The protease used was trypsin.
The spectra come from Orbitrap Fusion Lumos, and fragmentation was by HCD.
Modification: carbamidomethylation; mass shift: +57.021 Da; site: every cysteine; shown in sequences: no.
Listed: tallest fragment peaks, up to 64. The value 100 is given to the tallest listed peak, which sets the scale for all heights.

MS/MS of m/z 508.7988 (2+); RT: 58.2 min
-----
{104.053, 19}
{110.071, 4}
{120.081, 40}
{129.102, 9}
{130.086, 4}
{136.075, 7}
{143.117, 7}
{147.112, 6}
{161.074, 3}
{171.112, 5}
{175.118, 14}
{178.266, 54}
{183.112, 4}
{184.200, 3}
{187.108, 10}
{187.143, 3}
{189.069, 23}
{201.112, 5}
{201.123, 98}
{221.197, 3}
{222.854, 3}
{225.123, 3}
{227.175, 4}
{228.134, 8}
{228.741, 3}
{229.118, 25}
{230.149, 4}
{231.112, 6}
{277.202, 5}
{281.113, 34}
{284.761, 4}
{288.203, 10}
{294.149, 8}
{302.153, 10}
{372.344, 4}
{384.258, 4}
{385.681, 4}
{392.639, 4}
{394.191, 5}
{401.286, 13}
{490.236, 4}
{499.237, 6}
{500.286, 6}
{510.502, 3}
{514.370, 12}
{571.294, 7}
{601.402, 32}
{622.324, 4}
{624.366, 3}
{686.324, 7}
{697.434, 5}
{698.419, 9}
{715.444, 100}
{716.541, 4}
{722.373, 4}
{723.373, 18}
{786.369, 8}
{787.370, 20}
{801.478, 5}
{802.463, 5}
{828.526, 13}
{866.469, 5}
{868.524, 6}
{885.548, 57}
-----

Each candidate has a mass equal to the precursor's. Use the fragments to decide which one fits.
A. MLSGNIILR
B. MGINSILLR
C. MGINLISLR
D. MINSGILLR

Candidate B. Matched b and y fragment ions: 5 for A, 10 for B, 8 for C and 5 for D.

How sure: 0.99
Annotation:
imm. M: 104.053
internal GI-CO: 143.117
a2: 161.074
internal GI: 171.112
y1: 175.118
internal SI-H2O: 183.112
b2: 189.069
internal SI: 201.123
internal IL: 227.175
internal IN: 228.134
y2: 288.203
b3: 302.153
y3-NH3: 384.258
y3: 401.286
precursor-NH3^2: 500.286
y4: 514.370
y5: 601.402
y6-H2O: 697.434
y6-NH3: 698.419
y6: 715.444
y7: 828.526
y8-NH3: 868.524
y8: 885.548